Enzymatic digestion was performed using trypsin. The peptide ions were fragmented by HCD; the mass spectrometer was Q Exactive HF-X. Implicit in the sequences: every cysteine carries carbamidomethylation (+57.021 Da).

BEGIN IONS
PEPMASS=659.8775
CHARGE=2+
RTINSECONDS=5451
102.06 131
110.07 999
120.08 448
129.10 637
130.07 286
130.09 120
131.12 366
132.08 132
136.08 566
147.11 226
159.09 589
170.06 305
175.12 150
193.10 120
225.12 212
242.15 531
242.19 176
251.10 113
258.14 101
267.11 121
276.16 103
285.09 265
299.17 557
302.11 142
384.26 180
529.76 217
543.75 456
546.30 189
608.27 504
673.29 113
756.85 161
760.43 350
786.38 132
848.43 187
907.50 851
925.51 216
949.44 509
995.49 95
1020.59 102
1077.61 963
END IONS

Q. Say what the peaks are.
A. 120.08: imm F; 175.12: y1+; 225.12: b2-NH3+; 242.15: b2+; 258.14: internal SIG; 299.17: b3+; 546.30: y5+; 760.43: y7+; 907.50: y8+; 1020.59: y9+; 1077.61: y10+

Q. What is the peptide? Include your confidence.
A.
- LQGIFTINSIGR (prob. 99%)

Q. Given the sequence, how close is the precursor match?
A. Taking 659.8775 as the calculated m/z, the error equals 0.0 ppm.

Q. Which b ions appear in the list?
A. b2 and b3.

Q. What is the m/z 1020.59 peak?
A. What appears at m/z 1020.59 is y9+, namely the last 9 residues (IFTINSIGR), charge 1+.